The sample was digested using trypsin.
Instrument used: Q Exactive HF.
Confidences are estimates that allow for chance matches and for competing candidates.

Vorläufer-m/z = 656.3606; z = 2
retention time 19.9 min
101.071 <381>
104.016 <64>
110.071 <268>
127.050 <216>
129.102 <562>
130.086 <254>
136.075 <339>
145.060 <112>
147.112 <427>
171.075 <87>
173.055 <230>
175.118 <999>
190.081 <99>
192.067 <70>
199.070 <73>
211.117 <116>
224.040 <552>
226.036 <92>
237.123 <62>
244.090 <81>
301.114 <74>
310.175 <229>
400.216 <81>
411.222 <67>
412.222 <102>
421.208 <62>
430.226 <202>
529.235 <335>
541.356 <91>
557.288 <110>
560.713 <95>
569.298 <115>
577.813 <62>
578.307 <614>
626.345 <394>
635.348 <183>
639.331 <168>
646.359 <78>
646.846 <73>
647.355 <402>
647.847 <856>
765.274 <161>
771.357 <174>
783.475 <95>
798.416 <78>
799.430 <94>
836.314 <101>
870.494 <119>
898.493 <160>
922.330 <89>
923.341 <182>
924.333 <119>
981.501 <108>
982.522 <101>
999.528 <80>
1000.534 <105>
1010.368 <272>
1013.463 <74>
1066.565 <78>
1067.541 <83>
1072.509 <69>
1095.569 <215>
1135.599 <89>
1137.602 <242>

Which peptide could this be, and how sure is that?
- ARGEDIEPLRR - 95%

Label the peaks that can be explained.
y1+ 175.118
b2-NH3+ 211.117
b5+ 529.235
y4+ 541.356
b10++ 569.298
precursor-H2O++ 647.355
precursor-NH3++ 647.847
b7+ 771.357
y6+ 783.475
y7+ 898.493
b9+ 981.501
y9-H2O+ 1066.565
y9-NH3+ 1067.541
b10+ 1137.602

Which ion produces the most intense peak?
m/z 175.118 represents y1+, namely the last residue (R), charge 1+.

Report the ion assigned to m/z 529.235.
m/z 529.235 corresponds to b5+, i.e. the first 5 residues (ARGED), charge 1+.

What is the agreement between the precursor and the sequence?
Calc. m/z 656.3600, error +0.9 ppm.